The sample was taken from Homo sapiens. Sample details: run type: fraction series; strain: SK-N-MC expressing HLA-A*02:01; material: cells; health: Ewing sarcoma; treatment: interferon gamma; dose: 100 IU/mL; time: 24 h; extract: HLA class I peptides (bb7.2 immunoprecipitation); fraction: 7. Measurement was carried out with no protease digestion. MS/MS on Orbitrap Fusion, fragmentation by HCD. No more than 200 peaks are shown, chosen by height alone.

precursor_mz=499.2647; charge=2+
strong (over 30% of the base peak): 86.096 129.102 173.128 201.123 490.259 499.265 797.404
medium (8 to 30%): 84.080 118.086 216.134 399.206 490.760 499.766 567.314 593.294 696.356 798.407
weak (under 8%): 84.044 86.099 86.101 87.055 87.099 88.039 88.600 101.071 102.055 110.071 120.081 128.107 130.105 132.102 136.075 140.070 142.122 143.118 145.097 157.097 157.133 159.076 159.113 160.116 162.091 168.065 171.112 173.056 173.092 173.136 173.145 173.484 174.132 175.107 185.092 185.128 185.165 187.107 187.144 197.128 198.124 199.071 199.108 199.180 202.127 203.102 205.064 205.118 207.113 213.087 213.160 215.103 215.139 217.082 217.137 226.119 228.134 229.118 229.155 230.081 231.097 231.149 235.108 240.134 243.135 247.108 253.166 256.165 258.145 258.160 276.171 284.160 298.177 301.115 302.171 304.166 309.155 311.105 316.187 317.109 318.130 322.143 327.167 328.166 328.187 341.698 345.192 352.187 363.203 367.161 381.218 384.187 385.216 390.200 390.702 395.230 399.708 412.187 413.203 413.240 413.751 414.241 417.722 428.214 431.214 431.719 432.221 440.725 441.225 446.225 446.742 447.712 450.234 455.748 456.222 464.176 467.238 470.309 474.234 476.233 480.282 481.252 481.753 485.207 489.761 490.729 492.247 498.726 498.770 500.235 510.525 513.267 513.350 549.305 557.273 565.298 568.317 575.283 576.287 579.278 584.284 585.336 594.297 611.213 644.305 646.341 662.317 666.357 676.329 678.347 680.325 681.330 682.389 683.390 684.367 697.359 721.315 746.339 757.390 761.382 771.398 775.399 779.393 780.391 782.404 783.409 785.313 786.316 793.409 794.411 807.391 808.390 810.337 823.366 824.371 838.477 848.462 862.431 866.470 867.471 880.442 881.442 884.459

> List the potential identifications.
SLTESKFSV (prob. 0.99)

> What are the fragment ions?
118.086,y1
205.118,y2
352.187,y3
480.282,y4
567.314,y5
284.160,y5 2+
696.356,y6
797.404,y7
399.206,y7 2+
455.748,y8 2+
201.123,b2
302.171,b3
431.214,b4
646.341,b6
793.409,b7
880.442,b8
440.725,b8 2+
187.107,y2-H2O
549.305,y5-H2O
678.347,y6-H2O
779.393,y7-H2O
390.200,y7-H2O 2+
446.742,y8-H2O 2+
413.203,b4-H2O
775.399,b7-H2O
862.431,b8-H2O
173.128,a2
490.259,precursor-H2O 2+
499.265,precursor 2+
187.144,internal LT-CO
197.128,internal LT-H2O
198.124,internal SK-H2O
199.071,internal ES-H2O
203.102,internal TE-CO
207.113,internal FS-CO
213.087,internal TE-H2O
215.139,internal LT
216.134,internal SK
217.082,internal ES
231.097,internal TE
235.108,internal FS
276.171,internal KF
318.130,internal TES
345.192,internal SKF-H2O
363.203,internal SKF
446.225,internal TESK
450.234,internal SKFS
492.247,internal ESKF
84.044,Imm-E-H2O
84.080,Imm-K-NH3
86.096,Imm-L/I
102.055,Imm-E
120.081,Imm-F
202.127,b2 isotope
217.137,internal SK isotope
390.702,y7-H2O 2+ isotope
399.708,y7 2+ isotope
432.221,b4 isotope
441.225,b8 2+ isotope
490.760,precursor-H2O 2+ isotope
499.766,precursor 2+ isotope
568.317,y5 isotope
697.359,y6 isotope
780.391,y7-H2O isotope
794.411,b7 isotope
798.407,y7 isotope
881.442,b8 isotope
Further peaks fit a co-eluting peptide: TVIRDPPSI, charge 2, m/z 499.29; its peaks: y1 132.102, y3 316.187, y4 413.240, b4 470.309, b5 585.336, b6 682.389, y6 684.367, b8 866.470